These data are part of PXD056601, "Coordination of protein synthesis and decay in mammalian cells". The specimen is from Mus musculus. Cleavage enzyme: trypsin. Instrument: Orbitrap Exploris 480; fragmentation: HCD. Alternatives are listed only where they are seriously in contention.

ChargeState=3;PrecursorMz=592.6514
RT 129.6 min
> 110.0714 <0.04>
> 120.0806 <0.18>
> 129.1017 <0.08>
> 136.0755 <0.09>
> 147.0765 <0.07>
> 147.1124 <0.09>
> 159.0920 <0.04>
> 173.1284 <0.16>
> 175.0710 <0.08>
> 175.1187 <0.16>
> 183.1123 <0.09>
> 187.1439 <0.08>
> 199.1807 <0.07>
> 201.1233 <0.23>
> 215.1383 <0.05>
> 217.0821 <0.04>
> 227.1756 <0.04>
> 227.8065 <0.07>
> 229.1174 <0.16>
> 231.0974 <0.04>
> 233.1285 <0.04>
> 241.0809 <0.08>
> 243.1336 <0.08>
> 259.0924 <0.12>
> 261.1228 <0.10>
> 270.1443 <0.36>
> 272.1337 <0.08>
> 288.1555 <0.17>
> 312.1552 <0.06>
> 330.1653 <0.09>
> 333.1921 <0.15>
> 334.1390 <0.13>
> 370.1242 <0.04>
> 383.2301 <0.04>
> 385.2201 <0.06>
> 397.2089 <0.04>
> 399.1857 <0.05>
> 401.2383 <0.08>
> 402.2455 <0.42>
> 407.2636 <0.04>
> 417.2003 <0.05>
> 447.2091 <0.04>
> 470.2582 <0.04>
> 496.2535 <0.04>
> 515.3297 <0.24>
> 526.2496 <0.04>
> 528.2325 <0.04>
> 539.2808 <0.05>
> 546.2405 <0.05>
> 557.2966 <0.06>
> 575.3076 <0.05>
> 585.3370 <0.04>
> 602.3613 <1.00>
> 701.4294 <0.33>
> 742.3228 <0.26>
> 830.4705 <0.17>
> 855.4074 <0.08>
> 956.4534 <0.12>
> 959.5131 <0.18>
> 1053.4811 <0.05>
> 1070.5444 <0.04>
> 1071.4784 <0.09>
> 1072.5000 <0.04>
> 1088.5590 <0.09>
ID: SSLISSLEEEVSILNR
How sure: 99%
Elemental formula: C75H130N20O29
Calculated monoisotopic mass: 1774.9313 Da
Error: +0.6 ppm
Explained intensity: 70%
From protein: Nuclear mitotic apparatus protein 1 (Numa1, E9Q7G0)
Location: 1220-1235
Protein's organism: Mus musculus
Precursor neutral mass: 1774.932 Da
Interpreted peaks: 175.12 [y1], 402.25 [y3], 515.33 [y4], 602.36 [y5], 701.43 [y6], 830.47 [y7], 959.51 [y8], 1088.56 [y9], 175.07 [b2], 288.16 [b3], 401.24 [b4], 575.31 [b6], 272.13 [y2-NH3], 385.22 [y3-NH3], 585.34 [y5-NH3], 1070.54 [y9-H2O], 270.14 [b3-H2O], 383.23 [b4-H2O], 470.26 [b5-H2O], 557.30 [b6-H2O], 147.08 [a2], 173.13 [internal SL-CO], 183.11 [internal SL-H2O], 199.18 [internal LI-CO], 201.12 [internal SL], 215.14 [internal LE-CO], 227.18 [internal LI], 229.12 [internal EV], 231.10 [internal EE-CO], 241.08 [internal EE-H2O], 243.13 [internal LE], 259.09 [internal EE], 312.16 [internal SLE-H2O], 330.17 [internal SLE], 417.20 [internal SSLE]